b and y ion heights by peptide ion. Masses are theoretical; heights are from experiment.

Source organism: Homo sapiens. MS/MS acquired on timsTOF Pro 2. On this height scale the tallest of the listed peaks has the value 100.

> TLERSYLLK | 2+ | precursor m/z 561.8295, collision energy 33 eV
260.197(29) [y2+]
373.281(61) [y3+]
500.283(27) [b4+]
587.315(28) [b5+]
623.376(33) [y5+]
750.378(80) [b6+]
779.477(35) [y6+]
863.462(52) [b7+]
908.520(30) [y7+]
976.546(100) [b8+]
1021.604(26) [y8+]

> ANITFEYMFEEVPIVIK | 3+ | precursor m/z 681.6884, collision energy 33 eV
260.197(21) [y2+]
285.205(20) [y5++]
359.265(43) [y3+]
400.219(23) [b4+]
472.349(19) [y4+]
537.316(31) [y9++]
569.402(100) [y5+]
602.836(21) [y10++]
668.471(21) [y6+]
676.330(21) [b6+]
797.513(18) [y7+]
822.423(11) [y13++]
839.393(12) [b7+]
926.556(16) [y8+]
929.489(27) [y15++]
970.434(38) [b8+]
986.510(19) [y16++]
1073.624(26) [y9+]
1117.502(21) [b9+]
1246.545(16) [b10+]
1375.588(12) [b11+]

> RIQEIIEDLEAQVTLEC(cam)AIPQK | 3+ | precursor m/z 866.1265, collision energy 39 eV
275.171(59) [y2+]
372.224(100) [y3+]
398.251(26) [b3+]
485.308(24) [y4+]
499.269(44) [b8++]
527.294(19) [b4+]
555.811(41) [b9++]
556.345(26) [y5+]
579.813(40) [y10++]
620.333(34) [b10++]
640.378(28) [b5+]
643.842(4) [y11++]
655.851(43) [b11++]
716.376(34) [y6+]
719.880(42) [b12++]
753.462(22) [b6+]
769.415(36) [b13++]
819.938(33) [b14++]
845.419(69) [y7+]
857.938(43) [y15++]
876.481(30) [b15++]
882.504(35) [b7+]
941.002(29) [b16++]
958.503(77) [y8+]
979.001(63) [y17++]
997.531(26) [b8+]
1059.550(30) [y9+]
1110.615(11) [b9+]
1113.078(46) [b19++]
1158.619(59) [y10+]
1161.604(38) [b20++]
1239.658(46) [b10+]
1286.677(32) [y11+]
1310.695(26) [b11+]
1357.714(22) [y12+]
1438.754(22) [b12+]
1537.822(9) [b13+]

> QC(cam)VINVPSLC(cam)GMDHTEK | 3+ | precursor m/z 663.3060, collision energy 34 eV
289.096(39) [b2+]
380.668(61) [y6++]
388.165(18) [b3+]
409.179(46) [y7++]
489.194(31) [y8++]
514.262(32) [y4+]
545.736(53) [y9++]
615.292(21) [b5+]
629.289(40) [y5+]
637.779(100) [y11++]
687.313(43) [y12++]
714.360(32) [b6+]
744.334(62) [y13++]
760.329(41) [y6+]
800.877(42) [y14++]
811.413(20) [b7+]
817.351(50) [y7+]
850.411(30) [y15++]
898.445(47) [b8+]
921.403(26) [b16++]
977.382(29) [y8+]
1011.529(33) [b9+]
1090.466(33) [y9+]
1177.498(29) [y10+]
1274.550(28) [y11+]

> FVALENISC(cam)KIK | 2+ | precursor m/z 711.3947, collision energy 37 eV
247.144(66) [b2+]
318.181(100) [b3+]
431.265(56) [b4+]
548.323(24) [y4+]
560.308(14) [b5+]
635.354(55) [y5+]
674.351(52) [b6+]
748.439(51) [y6+]
787.435(25) [b7+]
862.482(41) [y7+]
991.524(40) [y8+]
1104.608(27) [y9+]
1175.645(69) [y10+]
1275.677(24) [b11+]

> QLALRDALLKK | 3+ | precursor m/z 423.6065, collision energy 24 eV
275.208(30) [y2+]
388.292(72) [y3+]
422.274(61) [y7++]
478.816(100) [y8++]
501.376(70) [y4+]
514.335(71) [y9++]
561.853(76) [b10++]
570.877(69) [y10++]
572.413(57) [y5+]
687.440(26) [y6+]
768.436(41) [b7+]

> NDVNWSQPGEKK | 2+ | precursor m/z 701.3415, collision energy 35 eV
275.208(58) [y2+]
329.146(30) [b3+]
443.188(40) [b4+]
461.272(39) [y4+]
558.325(100) [y5+]
686.383(36) [y6+]
716.300(54) [b6+]
773.415(75) [y7+]
844.358(24) [b7+]
959.495(32) [y8+]
1073.537(25) [y9+]
1172.606(15) [y10+]
1287.633(9) [y11+]

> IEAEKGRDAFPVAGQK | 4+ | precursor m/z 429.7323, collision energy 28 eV
243.134(43) [b2+]
275.171(44) [y2+]
332.193(23) [y3+]
403.230(68) [y4+]
443.214(60) [b4+]
450.233(36) [b8++]
485.751(57) [b9++]
502.298(100) [y5+]
559.285(39) [b10++]
599.351(40) [y6+]
607.812(45) [b11++]
637.354(23) [y12++]
657.346(59) [b12++]
746.420(23) [y7+]
899.458(25) [b8+]
970.495(37) [b9+]

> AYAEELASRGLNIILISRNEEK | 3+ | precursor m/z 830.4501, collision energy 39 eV
276.155(49) [y2+]
306.145(100) [b3+]
435.187(49) [b4+]
494.775(70) [y8++]
519.241(23) [y4+]
551.317(60) [y9++]
581.299(80) [b11++]
638.320(74) [b12++]
675.342(62) [y5+]
677.314(40) [b6+]
694.862(88) [b13++]
748.351(32) [b7+]
749.933(42) [y13++]
762.374(91) [y6+]
807.946(71) [b15++]
827.984(19) [y14++]
835.383(13) [b8+]
871.500(74) [y15++]
875.458(32) [y7+]
907.018(58) [y16++]
908.004(88) [b17++]
963.560(53) [y17++]
988.542(100) [y8+]
991.484(19) [b9+]
1028.081(47) [y18++]
1048.506(56) [b10+]
1101.626(33) [y9+]
1107.598(52) [b20++]
1128.121(42) [y20++]
1161.590(20) [b11+]
1172.119(65) [b21++]
1214.710(44) [y10+]
1328.753(30) [y11+]
1388.717(28) [b13+]
1501.801(5) [b14+]